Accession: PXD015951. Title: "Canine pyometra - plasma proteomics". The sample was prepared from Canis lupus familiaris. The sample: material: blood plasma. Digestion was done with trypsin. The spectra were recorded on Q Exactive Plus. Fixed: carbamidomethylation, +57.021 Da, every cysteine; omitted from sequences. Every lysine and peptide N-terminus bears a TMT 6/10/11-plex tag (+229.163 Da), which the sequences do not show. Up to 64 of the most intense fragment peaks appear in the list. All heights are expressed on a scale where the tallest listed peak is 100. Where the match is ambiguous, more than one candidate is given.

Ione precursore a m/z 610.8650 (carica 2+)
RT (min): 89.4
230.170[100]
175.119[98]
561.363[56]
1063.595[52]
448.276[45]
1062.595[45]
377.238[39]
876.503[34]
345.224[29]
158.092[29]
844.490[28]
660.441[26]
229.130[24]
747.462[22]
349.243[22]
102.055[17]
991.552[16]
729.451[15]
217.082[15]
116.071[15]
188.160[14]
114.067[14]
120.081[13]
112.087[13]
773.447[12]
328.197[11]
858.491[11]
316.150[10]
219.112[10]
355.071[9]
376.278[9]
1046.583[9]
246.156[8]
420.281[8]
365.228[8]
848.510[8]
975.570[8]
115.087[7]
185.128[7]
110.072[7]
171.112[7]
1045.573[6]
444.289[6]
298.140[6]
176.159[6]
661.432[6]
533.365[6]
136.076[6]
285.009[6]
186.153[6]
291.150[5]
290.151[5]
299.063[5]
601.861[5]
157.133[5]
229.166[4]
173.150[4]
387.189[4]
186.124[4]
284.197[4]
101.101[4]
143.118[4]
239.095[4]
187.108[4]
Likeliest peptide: FALVSEVAR
Match confidence: almost certain
Modifications: only the fixed ones
Elemental formula: C53[13C]4H94N13[15N]O15
Monoisotopic mass: 1219.7128 Da
Precursor mass error: +2.2 ppm
Matched intensity: 69%
Bond coverage: 7 of 8
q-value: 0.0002
Protein match: Alpha-1-B glycoprotein (A1BG, A0A8I3MIF9)
Residues: 432-440
Order taken from the database: V4-S5
Interpreted peaks:
- 102.055: Imm-E
- 112.087: Imm-R-NH3
- 120.081: Imm-F
- 143.118: int(VA-CO)
- 157.133: int(AL-CO)
- 158.092: y(1)-NH3
- 171.112: int(VA)
- 175.119: y(1)
- 185.128: int(AL)
- 187.108: int(VS)
- 217.082: int(SE)
- 229.130: y(2)-NH3
- 230.170: cleaved tag
- 246.156: y(2)
- 284.197: int(ALV)
- 298.140: int(VSE-H2O)
- 316.150: int(VSE)
- 328.197: y(3)-NH3
- 345.224: y(3)
- 349.243: a(1)
- 377.238: b(1)
- 387.189: int(SEVA)
- 420.281: a(2)
- 448.276: b(2)
- 533.365: a(3)
- 561.363: b(3)
- 601.861: precursor-H2O^2
- 729.451: b(5)-H2O
- 747.462: b(5)
- 773.447: y(7)
- 844.490: y(8)
- 848.510: a(6)
- 858.491: b(6)-H2O
- 876.503: b(6)
- 975.570: b(7)